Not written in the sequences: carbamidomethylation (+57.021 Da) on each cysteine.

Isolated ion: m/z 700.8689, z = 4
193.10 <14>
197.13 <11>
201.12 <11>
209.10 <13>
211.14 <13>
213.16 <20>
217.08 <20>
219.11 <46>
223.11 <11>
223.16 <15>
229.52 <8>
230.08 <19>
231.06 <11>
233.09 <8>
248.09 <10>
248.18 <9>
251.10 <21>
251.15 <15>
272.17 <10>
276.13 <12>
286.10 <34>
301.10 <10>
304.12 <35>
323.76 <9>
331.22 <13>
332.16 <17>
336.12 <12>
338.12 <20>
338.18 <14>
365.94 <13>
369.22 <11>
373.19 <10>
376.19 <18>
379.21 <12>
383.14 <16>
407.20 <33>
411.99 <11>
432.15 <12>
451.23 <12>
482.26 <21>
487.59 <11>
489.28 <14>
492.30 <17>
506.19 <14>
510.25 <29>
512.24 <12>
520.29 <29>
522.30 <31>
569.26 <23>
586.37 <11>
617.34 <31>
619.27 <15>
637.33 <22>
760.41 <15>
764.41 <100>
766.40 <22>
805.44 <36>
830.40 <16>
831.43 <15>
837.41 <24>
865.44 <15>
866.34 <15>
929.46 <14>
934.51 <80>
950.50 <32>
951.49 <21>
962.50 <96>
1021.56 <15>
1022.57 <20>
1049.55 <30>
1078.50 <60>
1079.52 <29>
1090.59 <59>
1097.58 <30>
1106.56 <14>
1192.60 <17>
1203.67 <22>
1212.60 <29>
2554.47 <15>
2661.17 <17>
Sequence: VLCHPLENDLPTAHIKPVEDLAYR, confident, 99%
Mods: only the fixed ones | Formula: C125H198N34O37S | Cleavages seen: 13 of 23 | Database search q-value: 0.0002 | Protein: Uncharacterized protein (RRG08_002380, A0AAE1EA41) | Location: 296-319 | Taxon: Elysia crispata
Fragment ions:
* 213.16 = b2+
* 338.18 = y2+
* 373.19 = b3+
* 407.20 = int PTAH
* 482.26 = a4+
* 510.25 = b4+
* 520.29 = int PTAHI
* 522.30 = y4+
* 569.26 = int PLEND
* 637.33 = y5+
* 764.41 = y20+++
* 805.44 = y14++
* 865.44 = y7+
* 962.50 = y8+
* 1078.50 = b9+
* 1090.59 = y9+
* 1097.58 = y19++
* 1203.67 = y10+

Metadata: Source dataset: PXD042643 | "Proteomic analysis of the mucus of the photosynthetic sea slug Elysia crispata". Sample: Elysia crispata. Experimental condition: material: mucus; time: adult. The protease used was trypsin. Which instrument and fragmentation? Q Exactive and HCD.